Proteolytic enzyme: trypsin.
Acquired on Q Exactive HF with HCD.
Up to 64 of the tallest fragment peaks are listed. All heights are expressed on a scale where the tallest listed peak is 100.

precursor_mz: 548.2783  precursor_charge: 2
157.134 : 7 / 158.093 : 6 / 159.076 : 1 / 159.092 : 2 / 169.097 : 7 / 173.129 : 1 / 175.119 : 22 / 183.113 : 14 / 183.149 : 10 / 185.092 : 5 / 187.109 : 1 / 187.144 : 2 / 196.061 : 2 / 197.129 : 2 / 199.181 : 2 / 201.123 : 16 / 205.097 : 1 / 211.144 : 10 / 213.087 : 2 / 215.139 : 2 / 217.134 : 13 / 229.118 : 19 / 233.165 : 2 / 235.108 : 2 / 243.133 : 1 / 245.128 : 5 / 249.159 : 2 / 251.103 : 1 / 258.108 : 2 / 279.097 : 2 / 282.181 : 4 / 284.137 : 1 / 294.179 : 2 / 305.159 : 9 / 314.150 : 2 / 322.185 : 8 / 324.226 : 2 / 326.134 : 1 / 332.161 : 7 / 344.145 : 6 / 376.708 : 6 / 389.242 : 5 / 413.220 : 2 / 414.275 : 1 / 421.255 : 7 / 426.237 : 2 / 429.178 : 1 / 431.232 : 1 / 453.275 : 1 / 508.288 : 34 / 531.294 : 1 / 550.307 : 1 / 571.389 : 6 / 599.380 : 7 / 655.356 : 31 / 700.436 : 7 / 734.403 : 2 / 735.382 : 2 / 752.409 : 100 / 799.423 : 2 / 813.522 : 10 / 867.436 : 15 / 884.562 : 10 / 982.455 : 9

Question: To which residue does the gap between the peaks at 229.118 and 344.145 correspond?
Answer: The residue matching the gap of 115.027 is aspartate (D), residue mass 115.027.

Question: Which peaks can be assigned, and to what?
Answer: 175.12 -> y(1) +R; 322.19 -> y(2) +F; 421.26 -> y(3) +V; 508.29 -> y(4) +S; 655.36 -> y(5) +F; 752.41 -> y(6) +P; 376.71 -> y(6)(2+); 867.44 -> y(7) +D; 982.46 -> y(8) +D; 229.12 -> b(2) +LD; 344.15 -> b(3) +D; 158.09 -> y(1)-17; 305.16 -> y(2)-17; 734.40 -> y(6)-18; 735.38 -> y(6)-17; 326.13 -> b(3)-18; 201.12 -> a(2); 169.10 -> int(SV-18); 185.09 -> int(DP-28); 187.11 -> int(SV); 213.09 -> int(DP); 217.13 -> int(PF-28); 235.11 -> int(FS); 245.13 -> int(PF); 314.15 -> int(PFS-18); 332.16 -> int(PFS); 431.23 -> int(PFSV)

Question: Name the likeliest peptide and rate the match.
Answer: LDDPFSVFR [99%]

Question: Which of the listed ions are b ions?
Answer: b2 and b3.

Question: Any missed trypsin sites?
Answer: No missed sites.

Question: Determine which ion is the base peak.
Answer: The identity of the m/z 752.409 peak is y(6): the last 6 residues (PFSVFR), charge 1+.

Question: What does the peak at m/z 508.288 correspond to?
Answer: You are looking at y(4) at m/z 508.288, which corresponds to the last 4 residues (SVFR), charge 1+.